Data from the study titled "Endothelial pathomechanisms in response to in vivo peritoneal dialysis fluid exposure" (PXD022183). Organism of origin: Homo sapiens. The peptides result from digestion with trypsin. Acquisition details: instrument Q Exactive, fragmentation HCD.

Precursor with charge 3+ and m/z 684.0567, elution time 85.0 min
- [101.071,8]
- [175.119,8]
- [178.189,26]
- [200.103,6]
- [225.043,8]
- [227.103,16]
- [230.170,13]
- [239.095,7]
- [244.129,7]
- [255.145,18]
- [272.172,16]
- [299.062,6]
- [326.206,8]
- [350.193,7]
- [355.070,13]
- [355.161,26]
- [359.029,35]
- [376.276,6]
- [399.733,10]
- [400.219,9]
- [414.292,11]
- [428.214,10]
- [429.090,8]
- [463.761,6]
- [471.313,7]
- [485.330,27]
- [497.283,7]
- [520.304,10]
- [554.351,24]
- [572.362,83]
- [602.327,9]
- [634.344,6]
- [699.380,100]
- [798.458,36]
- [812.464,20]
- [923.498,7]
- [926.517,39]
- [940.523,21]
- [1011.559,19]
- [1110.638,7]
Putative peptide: [+229.1629]-ALASPEQLAQLPSSGVPR
Match confidence: near certain
Modified residues: a TMT 6/10/11-plex tag on the N-terminus
Elemental formula: C87[13C]4H153N24[15N]O28
Mass error: +3.0 ppm
Matched intensity: 77%
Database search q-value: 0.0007
Protein: TSC22 domain family protein 4 (TSC22D4, Q9Y3Q8)
Position in protein: 367-384
Taxon: Homo sapiens
Observed mass: 2049.148 Da
Ions assigned:
mz,ion
101.071,Imm-Q
175.119,y1
200.103,AQ internal
227.103,PE internal
230.170,intact tag
244.129,SGV internal
255.145,y2-NH3
272.172,y2
350.193,y7++
355.161,PEQ internal
414.292,b2
428.214,PSSGV internal
485.330,b3
497.283,y5-H2O
554.351,b4-H2O
572.362,b4
602.327,y6
699.380,y7
798.458,b6
812.464,y8
923.498,y9-NH3
926.517,b7
940.523,y9
1011.559,y10
1110.638,b9